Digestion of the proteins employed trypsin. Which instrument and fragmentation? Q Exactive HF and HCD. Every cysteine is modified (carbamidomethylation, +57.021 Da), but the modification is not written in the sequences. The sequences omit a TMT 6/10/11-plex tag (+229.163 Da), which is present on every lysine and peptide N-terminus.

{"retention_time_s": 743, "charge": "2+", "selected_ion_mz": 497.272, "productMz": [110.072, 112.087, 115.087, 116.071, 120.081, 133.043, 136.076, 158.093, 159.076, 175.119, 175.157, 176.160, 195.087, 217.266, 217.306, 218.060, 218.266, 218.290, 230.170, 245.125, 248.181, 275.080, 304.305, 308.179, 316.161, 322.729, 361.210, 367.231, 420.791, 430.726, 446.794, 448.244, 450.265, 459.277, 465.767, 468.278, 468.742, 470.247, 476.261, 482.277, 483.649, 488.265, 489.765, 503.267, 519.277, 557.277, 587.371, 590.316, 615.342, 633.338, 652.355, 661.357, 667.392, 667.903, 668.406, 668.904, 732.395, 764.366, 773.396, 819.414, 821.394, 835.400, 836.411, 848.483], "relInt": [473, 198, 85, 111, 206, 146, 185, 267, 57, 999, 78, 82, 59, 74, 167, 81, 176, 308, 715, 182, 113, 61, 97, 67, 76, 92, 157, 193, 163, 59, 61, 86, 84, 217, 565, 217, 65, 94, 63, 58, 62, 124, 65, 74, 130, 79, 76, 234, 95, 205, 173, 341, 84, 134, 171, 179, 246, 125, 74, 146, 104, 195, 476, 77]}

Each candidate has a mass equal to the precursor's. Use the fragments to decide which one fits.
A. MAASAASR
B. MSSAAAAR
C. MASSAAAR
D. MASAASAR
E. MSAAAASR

(E)
b and y ion matches: 7 for A, 5 for B, 5 for C, 7 for D and 9 for E.

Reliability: confident, 99%
Marked peaks:
175.119 → y1
230.170 → whole tag
661.357 → b5
158.093 → y1-NH3
732.395 → b6
590.316 → b4
633.338 → y7
112.087 → R-NH3 immonium
245.125 → y2-NH3
361.210 → b1
819.414 → b7
519.277 → b3
488.265 → p-H2O^2
448.244 → b2
316.161 → y3-NH3